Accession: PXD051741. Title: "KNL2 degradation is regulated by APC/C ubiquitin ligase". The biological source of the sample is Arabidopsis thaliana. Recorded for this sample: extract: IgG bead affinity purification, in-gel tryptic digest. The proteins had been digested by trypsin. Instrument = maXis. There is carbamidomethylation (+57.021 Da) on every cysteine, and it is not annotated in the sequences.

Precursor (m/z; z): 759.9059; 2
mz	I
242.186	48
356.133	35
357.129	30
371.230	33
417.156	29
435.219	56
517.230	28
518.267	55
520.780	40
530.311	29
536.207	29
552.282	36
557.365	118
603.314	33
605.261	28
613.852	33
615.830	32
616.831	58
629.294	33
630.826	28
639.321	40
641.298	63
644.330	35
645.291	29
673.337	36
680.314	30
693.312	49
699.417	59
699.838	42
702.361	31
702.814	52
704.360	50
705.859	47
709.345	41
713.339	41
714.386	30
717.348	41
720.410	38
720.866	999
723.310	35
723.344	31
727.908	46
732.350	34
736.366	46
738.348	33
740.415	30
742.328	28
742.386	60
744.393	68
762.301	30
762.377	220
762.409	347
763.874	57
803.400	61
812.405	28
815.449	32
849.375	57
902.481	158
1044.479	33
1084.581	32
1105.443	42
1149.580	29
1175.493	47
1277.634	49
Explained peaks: 557.365 y(5), 815.449 y(7), 902.481 y(8), 1277.634 y(11), 639.321 y(11)(2+), 242.186 b(2), 371.230 b(3), 518.267 b(4), 704.360 b(6), 727.908 precursor-CH4SO(2+)
Possible identities:
- IKEM(ox)VSEEPLTVK | highly likely, 90%
Chemical formula: C66H115N15O23S
Precursor mass error: -2.5 ppm
Measured neutral mass: 1517.797 Da